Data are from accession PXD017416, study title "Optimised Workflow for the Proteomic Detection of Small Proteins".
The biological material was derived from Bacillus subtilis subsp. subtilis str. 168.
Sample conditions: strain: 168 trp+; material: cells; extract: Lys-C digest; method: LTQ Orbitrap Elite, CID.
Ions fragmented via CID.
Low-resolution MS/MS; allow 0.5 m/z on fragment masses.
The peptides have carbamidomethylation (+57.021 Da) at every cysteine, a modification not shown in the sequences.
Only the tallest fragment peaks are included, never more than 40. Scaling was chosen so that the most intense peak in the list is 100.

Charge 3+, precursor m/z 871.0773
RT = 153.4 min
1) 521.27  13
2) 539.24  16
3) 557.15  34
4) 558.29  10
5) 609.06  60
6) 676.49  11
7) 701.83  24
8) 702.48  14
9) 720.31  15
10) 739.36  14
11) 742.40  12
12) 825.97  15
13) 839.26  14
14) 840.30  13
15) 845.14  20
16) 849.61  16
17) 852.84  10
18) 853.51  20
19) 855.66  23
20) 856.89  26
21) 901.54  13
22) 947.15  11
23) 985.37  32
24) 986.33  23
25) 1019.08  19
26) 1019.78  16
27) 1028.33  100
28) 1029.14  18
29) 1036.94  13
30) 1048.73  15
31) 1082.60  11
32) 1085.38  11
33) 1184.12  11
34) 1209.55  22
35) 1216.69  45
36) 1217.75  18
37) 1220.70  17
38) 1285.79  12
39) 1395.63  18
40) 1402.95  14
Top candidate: (+43.01)-DGQNVYFNDIWPSMDEINALVK
Match probability: 35%
Peak identities: y(17) 2+ at 1028.33 | y(11) 2+ at 609.06 | y(11) at 1216.69 | b(5) at 557.15 | y(12) 2+ at 701.83 | b(10) at 1209.55 | y(17)-H2O 2+ at 1019.08 | b(11) at 1395.63 | y(11) 13C at 1217.75 | b(5)-H2O at 539.24 | b(6) at 720.31 | y(8) at 901.54 | b(18)-H2O 2+ at 1082.60 | b(5) 13C at 558.29